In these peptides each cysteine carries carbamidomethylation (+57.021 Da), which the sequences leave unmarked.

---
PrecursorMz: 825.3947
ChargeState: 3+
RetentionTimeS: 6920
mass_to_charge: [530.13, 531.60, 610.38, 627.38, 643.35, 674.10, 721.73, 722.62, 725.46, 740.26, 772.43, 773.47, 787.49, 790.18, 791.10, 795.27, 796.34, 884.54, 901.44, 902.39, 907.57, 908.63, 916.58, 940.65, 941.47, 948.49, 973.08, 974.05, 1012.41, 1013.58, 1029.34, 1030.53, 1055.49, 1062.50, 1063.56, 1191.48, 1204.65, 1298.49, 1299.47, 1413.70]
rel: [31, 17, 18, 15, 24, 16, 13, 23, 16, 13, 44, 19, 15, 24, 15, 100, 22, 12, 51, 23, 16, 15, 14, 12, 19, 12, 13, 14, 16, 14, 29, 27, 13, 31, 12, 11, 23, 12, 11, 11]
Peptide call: FVHLLDQSDQDFQEELDLM[Oxidation]K[Label:13C(6)15N(2)]
Match probability: 0.99
Modified residues: oxidation on M19 and a heavy SILAC label on K20
Elemental formula: C102[13C]6H164N24[15N]2O38S
Theoretical neutral mass: 2473.1563 Da
Precursor mass error: +2.4 ppm
Cleavages seen: 8 of 19
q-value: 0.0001
Protein match: Ras GTPase-activating-like protein IQGAP1 (IQGAP1, P46940)
Protein positions: 872-891
Protein's organism: Homo sapiens
Precursor neutral mass: 2473.162 Da
Assigned peaks: 530.13 is y4; 610.38 is b5; 643.35 is y5; 725.46 is b6; 772.43 is y6; 773.47 is y6 isotope; 787.49 is b13^2+; 901.44 is y7; 902.39 is y7 isotope; 907.57 is b15-18^2+; 916.58 is b15^2+; 973.08 is b16^2+; 1055.49 is b9; 1298.49 is b11; 1299.47 is b11 isotope

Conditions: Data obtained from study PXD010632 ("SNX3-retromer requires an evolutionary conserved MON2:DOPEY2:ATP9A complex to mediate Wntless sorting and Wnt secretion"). Organism of origin: Homo sapiens. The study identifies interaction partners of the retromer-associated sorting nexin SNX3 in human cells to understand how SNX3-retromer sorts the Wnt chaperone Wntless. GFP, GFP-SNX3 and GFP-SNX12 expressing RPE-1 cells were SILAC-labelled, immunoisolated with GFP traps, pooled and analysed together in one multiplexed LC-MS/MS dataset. The sample: strain: RPE-1; material: cell lysate; extract: GFP nanotrap immunoprecipitation; silac channels: GFP (light), GFP-SNX3 (medium), GFP-SNX12 (heavy). Proteins were subjected to digestion with trypsin. How were the spectra acquired? On LTQ Orbitrap Velos, using CID. Fragment masses are of low resolution, good to about 0.5 m/z.